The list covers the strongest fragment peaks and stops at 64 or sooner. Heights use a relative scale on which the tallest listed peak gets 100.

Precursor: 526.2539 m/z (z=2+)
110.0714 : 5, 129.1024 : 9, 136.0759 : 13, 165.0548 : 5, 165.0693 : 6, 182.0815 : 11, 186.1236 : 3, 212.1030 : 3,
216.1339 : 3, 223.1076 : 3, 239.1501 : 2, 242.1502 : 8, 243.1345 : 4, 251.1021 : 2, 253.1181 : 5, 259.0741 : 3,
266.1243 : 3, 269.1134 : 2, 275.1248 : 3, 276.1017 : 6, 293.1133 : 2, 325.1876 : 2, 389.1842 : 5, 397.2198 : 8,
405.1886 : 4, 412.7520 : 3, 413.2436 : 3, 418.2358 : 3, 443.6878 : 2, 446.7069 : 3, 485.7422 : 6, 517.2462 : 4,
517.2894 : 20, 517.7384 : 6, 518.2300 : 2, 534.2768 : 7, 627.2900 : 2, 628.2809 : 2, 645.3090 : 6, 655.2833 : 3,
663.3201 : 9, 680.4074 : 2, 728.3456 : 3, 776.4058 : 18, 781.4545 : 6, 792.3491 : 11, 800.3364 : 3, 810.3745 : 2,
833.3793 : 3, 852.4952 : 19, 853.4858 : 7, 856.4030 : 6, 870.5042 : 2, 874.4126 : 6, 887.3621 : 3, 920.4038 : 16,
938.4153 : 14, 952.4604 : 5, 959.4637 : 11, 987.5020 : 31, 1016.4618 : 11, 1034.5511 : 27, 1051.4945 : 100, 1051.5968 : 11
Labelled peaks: 397.2198 (y3), 534.2768 (y4), 663.3201 (y5), 776.4058 (y6), 276.1017 (b2), 389.1842 (b3), 518.2300 (b4), 655.2833 (b5), 792.3491 (b6), 920.4038 (b7), 242.1502 (y2-H2O), 243.1345 (y2-NH3), 645.3090 (y5-H2O), 212.1030 (b2-CH4SO), 259.0741 (b2-NH3), 325.1876 (b3-CH4SO), 728.3456 (b6-CH4SO), 856.4030 (b7-CH4SO), 627.2900 (a5), 517.2462 (parent-H2O^2+), 517.7384 (parent-NH3^2+), 1051.4945 (parent), 110.0714 (immonium H)
First choice: M(ox)QLEHHQL
Probability correct: 0.99
Could also be: none close
Mods: oxidation on M1 | Molecular formula: C44H70N14O14S | Mass error: +1.5 ppm | Bonds covered: 6 of 7 | Protein: Enhancer of filamentation 1 (NEDD9, Q14511) | Taxon: Homo sapiens | Observed mass: 1050.493 Da | Order not fixed by the main ion series: M1-Q2

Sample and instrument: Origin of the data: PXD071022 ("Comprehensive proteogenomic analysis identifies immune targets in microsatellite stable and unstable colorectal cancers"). The sample material stems from Homo sapiens. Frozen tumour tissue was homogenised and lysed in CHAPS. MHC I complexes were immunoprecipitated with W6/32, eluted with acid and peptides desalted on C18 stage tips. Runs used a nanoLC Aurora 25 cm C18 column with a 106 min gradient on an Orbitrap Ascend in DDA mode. Sample conditions: material: primary tumor tissue (colon); clinical group: colorectal adenocarcinoma; extract: HLA class I peptides (W6/32 immunoprecipitation). Which protease was used? None; the peptides were measured undigested. Tandem mass spectra were obtained on Orbitrap Ascend.